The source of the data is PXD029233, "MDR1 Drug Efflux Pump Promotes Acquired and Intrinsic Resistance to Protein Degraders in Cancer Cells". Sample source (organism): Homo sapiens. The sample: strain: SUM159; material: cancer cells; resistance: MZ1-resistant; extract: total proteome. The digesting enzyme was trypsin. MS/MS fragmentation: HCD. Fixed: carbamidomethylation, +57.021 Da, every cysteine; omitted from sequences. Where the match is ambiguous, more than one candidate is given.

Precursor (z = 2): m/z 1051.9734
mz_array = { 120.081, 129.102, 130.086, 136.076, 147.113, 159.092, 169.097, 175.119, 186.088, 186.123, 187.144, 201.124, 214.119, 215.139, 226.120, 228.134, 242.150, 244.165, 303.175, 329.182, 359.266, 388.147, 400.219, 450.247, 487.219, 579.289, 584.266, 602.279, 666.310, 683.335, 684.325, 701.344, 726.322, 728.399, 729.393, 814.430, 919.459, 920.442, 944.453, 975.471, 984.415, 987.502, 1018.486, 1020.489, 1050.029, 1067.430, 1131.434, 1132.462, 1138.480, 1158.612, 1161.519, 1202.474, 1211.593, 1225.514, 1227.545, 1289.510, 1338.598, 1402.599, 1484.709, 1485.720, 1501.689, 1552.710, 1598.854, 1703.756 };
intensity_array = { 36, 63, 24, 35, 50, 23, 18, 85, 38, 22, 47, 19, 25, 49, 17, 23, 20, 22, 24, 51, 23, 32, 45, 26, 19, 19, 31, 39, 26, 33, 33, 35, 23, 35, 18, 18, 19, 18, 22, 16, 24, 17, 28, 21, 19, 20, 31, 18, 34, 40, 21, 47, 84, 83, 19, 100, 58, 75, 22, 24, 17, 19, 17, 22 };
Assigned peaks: 1289.510 y10, 175.119 y1, 1225.514 y10-64, 1402.599 y11, 1338.598 y11-64, 329.182 b3, 215.139 b2, 187.144 a2, 1202.474 y9, 400.219 b4, 602.279 b6, 186.088 int(NA), 120.081 immonium F, 701.344 b7, 1138.480 y9-64, 684.325 b7-17, 683.335 b7-18, 388.147 int(NASD), 584.266 b6-18, 1131.434 y8, 450.247 y3, 984.415 y7, 303.175 y2, 726.322 y5, 228.134 int(LN), 579.289 y4, 201.124 int(LS), 814.430 b8
What it could be: {"TLNASDVLSAM[Oxidation]EEM[Oxidation]EFQR": "99%"}
Mods: oxidation on M11 and oxidation on M14
Theoretical neutral mass: 2101.9296 Da
Intensity explained: 56%
Backbone bonds with an ion: 14 of 17
Protein match: DNA polymerase epsilon subunit 3 (POLE3, Q9NRF9)
Protein positions: 63-80
Observed mass: 2101.932 Da